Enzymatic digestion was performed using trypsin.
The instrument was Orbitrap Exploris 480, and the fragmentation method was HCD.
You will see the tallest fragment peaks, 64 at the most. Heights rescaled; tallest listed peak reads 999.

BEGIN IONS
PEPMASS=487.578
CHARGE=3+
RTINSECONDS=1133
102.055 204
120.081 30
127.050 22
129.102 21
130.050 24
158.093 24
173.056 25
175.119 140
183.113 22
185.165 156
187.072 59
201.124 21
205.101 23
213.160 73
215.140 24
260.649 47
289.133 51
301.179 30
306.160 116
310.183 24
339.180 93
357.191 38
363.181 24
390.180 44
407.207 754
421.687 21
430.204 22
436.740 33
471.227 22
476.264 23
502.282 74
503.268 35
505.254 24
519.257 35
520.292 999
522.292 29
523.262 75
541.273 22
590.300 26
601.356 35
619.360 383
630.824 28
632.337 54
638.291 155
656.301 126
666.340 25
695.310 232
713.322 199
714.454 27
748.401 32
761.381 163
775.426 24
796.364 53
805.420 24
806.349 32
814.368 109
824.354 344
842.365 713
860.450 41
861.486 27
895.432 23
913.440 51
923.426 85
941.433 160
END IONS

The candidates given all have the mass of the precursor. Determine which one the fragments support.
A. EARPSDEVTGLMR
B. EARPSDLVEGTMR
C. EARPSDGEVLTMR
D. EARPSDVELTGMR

C
The b and y ion matches total 9 for A, 9 for B, 18 for C and 9 for D.

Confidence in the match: confident
Interpreted peaks: a1+ 102.055 | y1-NH3+ 158.093 | int DG 173.056 | y1+ 175.119 | int VL-CO 185.165 | int GE 187.072 | int VL 213.160 | int LT 215.140 | y4++ 260.649 | y2-NH3+ 289.133 | y5-H2O++ 301.179 | y2+ 306.160 | y5++ 310.183 | b3-H2O+ 339.180 | b3+ 357.191 | y3-NH3+ 390.180 | y3+ 407.207 | b8++ 421.687 | y4-H2O+ 502.282 | y4-NH3+ 503.268 | y4+ 520.292 | b5-H2O+ 523.262 | b5+ 541.273 | y5-H2O+ 601.356 | y5+ 619.360 | y11++ 630.824 | b6-H2O+ 638.291 | b6+ 656.301 | y12++ 666.340 | b7-H2O+ 695.310 | b7+ 713.322 | y6+ 748.401 | y7+ 805.420 | a8+ 814.368 | b8-H2O+ 824.354 | b8+ 842.365 | a9+ 913.440 | b9-H2O+ 923.426 | b9+ 941.433